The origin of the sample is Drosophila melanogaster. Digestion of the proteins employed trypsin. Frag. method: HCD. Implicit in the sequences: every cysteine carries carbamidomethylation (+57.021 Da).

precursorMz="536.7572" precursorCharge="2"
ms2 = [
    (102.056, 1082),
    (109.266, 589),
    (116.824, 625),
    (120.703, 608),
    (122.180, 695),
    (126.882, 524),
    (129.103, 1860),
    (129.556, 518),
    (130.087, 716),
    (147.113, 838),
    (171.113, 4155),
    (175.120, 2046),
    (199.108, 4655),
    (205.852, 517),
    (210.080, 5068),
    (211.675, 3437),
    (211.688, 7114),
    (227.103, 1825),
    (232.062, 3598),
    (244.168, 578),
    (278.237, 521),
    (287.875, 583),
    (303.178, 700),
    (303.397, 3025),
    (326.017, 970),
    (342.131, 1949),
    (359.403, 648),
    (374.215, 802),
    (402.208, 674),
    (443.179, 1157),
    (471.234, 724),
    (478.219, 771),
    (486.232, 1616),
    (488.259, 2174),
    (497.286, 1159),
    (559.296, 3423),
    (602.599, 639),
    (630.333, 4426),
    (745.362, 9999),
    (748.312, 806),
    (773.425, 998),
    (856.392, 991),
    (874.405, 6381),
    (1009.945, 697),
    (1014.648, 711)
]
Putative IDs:
- TPEDAANAQR, high
PTMs: none | Theoretical neutral mass: 1071.4945 Da | Precursor mass error: +5.0 ppm | Intensity explained: 55% | Bond coverage: 9 of 9 | Measured neutral mass: 1071.500 Da | Residues the ladder does not order: none
Matched peaks: 745.36 y7 | 874.41 y8 | 199.11 b2 | 630.33 y6 | 171.11 a2 | 559.30 y5 | 488.26 y4 | 175.12 y1 | 342.13 internal PED | 227.10 internal PE | 486.23 y9²⁺ | 443.18 b4 | 102.06 imm(E) | 856.39 y8-H2O | 374.22 y3 | 471.23 y4-NH3 | 303.18 y2